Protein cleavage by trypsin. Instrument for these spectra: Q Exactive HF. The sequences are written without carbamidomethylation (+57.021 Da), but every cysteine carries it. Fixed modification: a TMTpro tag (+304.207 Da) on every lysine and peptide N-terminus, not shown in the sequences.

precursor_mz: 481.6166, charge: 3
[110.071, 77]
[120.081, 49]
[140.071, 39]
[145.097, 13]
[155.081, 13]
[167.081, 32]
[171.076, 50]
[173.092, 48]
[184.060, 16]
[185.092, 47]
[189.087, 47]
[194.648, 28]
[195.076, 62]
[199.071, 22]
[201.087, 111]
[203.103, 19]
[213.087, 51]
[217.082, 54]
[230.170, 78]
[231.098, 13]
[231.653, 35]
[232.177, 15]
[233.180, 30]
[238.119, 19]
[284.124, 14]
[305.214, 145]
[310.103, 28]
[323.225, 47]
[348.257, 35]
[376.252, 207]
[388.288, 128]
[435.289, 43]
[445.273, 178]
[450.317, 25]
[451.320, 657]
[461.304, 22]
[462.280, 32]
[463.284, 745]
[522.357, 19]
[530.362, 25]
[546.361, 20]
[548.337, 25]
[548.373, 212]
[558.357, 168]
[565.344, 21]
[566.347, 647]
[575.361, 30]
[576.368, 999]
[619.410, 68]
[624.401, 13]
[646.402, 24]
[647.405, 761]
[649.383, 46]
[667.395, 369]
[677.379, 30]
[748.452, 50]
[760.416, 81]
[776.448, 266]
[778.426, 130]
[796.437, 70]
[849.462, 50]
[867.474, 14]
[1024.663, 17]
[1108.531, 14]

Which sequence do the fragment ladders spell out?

The 3+ precursor at m/z 481.6166 corresponds to a neutral mass of 1441.828 Da.

y fragments, read from the C-terminus, starting with one water and one proton (19.018):
y1 451.320: +432.302 = K(+304.21)
y2 566.347: +115.027 = D
y3 667.395: +101.048 = T
y4 796.437: +129.042 = E
y5 867.474: +71.037 = A
MH+ exceeds the last y ion by 575.36, corresponding to a gap, not read here

b-ion ladder, read starting at the N-terminus, from a single proton (1.007):
b1 376.252: +375.245 = A with the terminal +304.21
b2 463.284: +87.032 = S
b3 576.368: +113.084 = L/I
b4 647.405: +71.037 = A
b5 776.448: +129.043 = E
Beyond the last b ion, up to the whole peptide (MH+, less water): 648.38 = a gap, not read here

With a calculated mass of 1441.827 Da, ASLAETDK is the matched peptide. Note that the steps do not separate L from I.

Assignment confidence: 99%
What each peak is: 173.092 internal AE-CO; 189.087 internal TD-CO; 199.071 internal TD-H2O; 201.087 internal AE; 203.103 internal ET-CO; 213.087 internal ET-H2O; 217.082 internal TD; 231.098 internal ET; 305.214 tag ion; 348.257 a1; 376.252 b1; 435.289 a2; 445.273 b2-H2O; 451.320 y1; 463.284 b2; 548.337 y2-H2O; 548.373 a3; 558.357 b3-H2O; 566.347 y2; 576.368 b3; 619.410 a4; 647.405 b4; 649.383 y3-H2O; 667.395 y3; 748.452 a5; 776.448 b5; 778.426 y4-H2O; 796.437 y4; 849.462 y5-H2O; 867.474 y5